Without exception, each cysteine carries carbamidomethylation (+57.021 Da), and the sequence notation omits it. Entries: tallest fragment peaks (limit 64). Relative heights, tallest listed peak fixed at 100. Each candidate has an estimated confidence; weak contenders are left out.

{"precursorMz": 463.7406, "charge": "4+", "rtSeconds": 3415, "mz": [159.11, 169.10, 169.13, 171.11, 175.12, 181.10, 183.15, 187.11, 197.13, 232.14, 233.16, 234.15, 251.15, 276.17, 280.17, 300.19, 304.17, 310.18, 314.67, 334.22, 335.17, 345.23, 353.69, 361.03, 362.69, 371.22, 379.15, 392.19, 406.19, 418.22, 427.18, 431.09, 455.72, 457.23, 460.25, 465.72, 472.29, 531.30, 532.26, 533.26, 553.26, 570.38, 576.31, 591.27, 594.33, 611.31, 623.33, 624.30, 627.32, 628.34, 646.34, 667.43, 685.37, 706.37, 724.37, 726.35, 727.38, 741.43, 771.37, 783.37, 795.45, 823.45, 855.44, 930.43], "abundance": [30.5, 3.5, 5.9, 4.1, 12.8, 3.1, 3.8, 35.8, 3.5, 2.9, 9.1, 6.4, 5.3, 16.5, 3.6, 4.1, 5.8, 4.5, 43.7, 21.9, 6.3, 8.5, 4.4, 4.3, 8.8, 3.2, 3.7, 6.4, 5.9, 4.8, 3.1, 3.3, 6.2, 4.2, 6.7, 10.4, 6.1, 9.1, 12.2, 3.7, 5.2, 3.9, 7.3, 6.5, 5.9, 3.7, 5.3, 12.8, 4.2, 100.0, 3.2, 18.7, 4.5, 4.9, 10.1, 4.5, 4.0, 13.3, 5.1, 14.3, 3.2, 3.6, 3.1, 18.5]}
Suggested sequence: VPTRPGNTVFGGHNWGR (secure)
Modifications: none
Molecular formula: C82H122N28O22
Share of listed intensity explained: 23%
Bond coverage: 11 of 16
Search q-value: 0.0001
Source protein: Derlin (693079, Q2F6B5)
Location: 227-243
Taxon: Bombyx mori
Precursor neutral mass: 1850.933 Da
Ion assignments: 169.13 = a2; 175.12 = y1; 197.13 = b2; 232.14 = y2; 276.17 = b5++; 280.17 = b3-H2O; 304.17 = internal VFG; 335.17 = y5++; 392.19 = y7++; 418.22 = y3; 465.72 = y8++; 532.26 = y4; 623.33 = internal PTRPGN; 726.35 = y6; 783.37 = y7; 795.45 = a8; 823.45 = b8; 930.43 = y8

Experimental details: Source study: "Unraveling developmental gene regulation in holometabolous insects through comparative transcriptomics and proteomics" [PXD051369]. Biological source: Bombyx mori. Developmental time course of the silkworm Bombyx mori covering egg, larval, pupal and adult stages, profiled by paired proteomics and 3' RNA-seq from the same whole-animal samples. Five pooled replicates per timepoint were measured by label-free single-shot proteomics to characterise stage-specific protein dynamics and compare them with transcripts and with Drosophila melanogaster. Digested with trypsin. Which instrument and fragmentation? Orbitrap Exploris 480 and HCD.